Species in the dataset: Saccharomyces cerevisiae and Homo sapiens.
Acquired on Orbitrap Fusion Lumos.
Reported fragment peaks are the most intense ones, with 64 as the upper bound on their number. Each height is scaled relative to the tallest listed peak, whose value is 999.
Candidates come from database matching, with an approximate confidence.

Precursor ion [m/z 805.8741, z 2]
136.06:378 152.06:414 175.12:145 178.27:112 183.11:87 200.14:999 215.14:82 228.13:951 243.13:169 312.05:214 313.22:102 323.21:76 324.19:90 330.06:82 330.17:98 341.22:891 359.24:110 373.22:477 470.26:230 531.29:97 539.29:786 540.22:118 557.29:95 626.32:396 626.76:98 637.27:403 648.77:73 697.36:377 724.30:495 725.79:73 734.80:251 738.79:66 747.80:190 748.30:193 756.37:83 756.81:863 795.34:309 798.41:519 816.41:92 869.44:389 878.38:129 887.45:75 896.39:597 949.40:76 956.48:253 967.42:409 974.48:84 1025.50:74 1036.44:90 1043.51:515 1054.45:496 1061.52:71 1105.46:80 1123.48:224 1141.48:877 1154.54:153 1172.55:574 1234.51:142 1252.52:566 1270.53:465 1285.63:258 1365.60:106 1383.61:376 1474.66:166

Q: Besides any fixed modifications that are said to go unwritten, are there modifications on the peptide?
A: Yes, specifically phosphorylation on S12.

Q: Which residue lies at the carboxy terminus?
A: Residue: arginine (R).

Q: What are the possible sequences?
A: NLLESSATASPS[Phospho]PTR
Est. probability: 0.98

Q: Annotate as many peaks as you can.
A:
m/z 200.14: a2+
m/z 228.13: b2+
m/z 341.22: b3+
m/z 1141.48: y11+
m/z 896.39: y8+
m/z 1172.55: y12-H3PO4+
m/z 1252.52: y12-H2O+
m/z 1043.51: y11-H3PO4+
m/z 1054.45: y10+
m/z 724.30: y6+
m/z 373.22: y3+
m/z 1270.53: y12+
m/z 967.42: y9+
m/z 637.27: y5+
m/z 1383.61: y13+
m/z 795.34: y7+
m/z 1285.63: y13-H3PO4+
m/z 470.26: b4+
m/z 1123.48: y11-H2O+
m/z 243.13: int LE
m/z 175.12: y1+
m/z 878.38: y8-H2O+
m/z 540.22: y4+
m/z 1365.60: y13-H2O+
m/z 313.22: a3+
m/z 626.76: y12-H2O++
m/z 330.17: int LES
m/z 557.29: b5+
m/z 816.41: b8+
m/z 1036.44: y10-H2O+
m/z 324.19: b3-NH3+
m/z 974.48: b10+
m/z 215.14: int LE-CO
m/z 323.21: b3-H2O+
m/z 949.40: y9-H2O+
m/z 887.45: b9+